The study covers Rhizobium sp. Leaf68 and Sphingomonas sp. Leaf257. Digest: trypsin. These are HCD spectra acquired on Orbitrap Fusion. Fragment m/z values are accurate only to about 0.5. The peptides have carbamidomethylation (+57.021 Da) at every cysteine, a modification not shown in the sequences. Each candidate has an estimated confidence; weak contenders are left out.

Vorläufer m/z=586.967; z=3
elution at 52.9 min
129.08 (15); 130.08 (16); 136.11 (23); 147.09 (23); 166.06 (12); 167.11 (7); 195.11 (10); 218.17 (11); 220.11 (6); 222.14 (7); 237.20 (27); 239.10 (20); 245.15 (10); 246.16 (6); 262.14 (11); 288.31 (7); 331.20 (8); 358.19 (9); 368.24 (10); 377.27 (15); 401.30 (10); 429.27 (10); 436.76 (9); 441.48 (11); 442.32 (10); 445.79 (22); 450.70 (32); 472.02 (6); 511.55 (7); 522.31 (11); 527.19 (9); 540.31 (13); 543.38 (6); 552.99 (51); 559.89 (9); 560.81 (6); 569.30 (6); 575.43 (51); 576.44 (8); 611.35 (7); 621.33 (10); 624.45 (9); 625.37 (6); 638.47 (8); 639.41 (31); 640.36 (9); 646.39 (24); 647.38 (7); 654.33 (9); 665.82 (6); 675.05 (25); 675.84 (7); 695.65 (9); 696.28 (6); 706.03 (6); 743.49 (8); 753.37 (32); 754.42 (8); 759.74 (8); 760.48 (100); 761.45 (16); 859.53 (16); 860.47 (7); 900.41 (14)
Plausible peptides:
1. VHSDTVNM(ox)VNAPFLAK [99%]
Modified residues: oxidation on M8
Molecular formula: C77H123N21O24S
Calculated mass: 1757.8771 Da
Bond coverage: 11 of 15
Measured neutral mass: 1757.879 Da
Ion assignments:
129.08 (15) [unassigned]; 130.08 (16) [y1-17]; 136.11 (23) [unassigned]; 147.09 (23) [y1]; 166.06 (12) [unassigned]; 167.11 (7) [unassigned]; 195.11 (10) [unassigned]; 218.17 (11) [y2]; 220.11 (6) [unassigned]; 222.14 (7) [unassigned]; 237.20 (27) [b2]; 239.10 (20) [unassigned]; 245.15 (10) [unassigned]; 246.16 (6) [unassigned]; 262.14 (11) [unassigned]; 288.31 (7) [y5^2]; 331.20 (8) [y3]; 358.19 (9) [unassigned]; 368.24 (10) [unassigned]; 377.27 (15) [b7^2]; 401.30 (10) [unassigned]; 429.27 (10) [unassigned]; 436.76 (9) [unassigned]; 441.48 (11) [unassigned]; 442.32 (10) [unassigned]; 445.79 (22) [unassigned]; 450.70 (32) [b8^2]; 472.02 (6) [unassigned]; 511.55 (7) [unassigned]; 522.31 (11) [b5-18]; 527.19 (9) [unassigned]; 540.31 (13) [b5]; 543.38 (6) [unassigned]; 552.99 (51) [unassigned]; 559.89 (9) [unassigned]; 560.81 (6) [unassigned]; 569.30 (6) [unassigned]; 575.43 (51) [y5]; 576.44 (8) [y5 iso1]; 611.35 (7) [a6]; 621.33 (10) [b6-18]; 624.45 (9) [unassigned]; 625.37 (6) [unassigned]; 638.47 (8) [unassigned]; 639.41 (31) [b6]; 640.36 (9) [b6 iso1]; 646.39 (24) [y6]; 647.38 (7) [y6 iso1]; 654.33 (9) [unassigned]; 665.82 (6) [unassigned]; 675.05 (25) [unassigned]; 675.84 (7) [unassigned]; 695.65 (9) [unassigned]; 696.28 (6) [unassigned]; 706.03 (6) [b13-18^2]; 743.49 (8) [unassigned]; 753.37 (32) [b7]; 754.42 (8) [b7 iso1]; 759.74 (8) [unassigned]; 760.48 (100) [y7]; 761.45 (16) [y7 iso1]; 859.53 (16) [y8]; 860.47 (7) [y8 iso1]; 900.41 (14) [b8]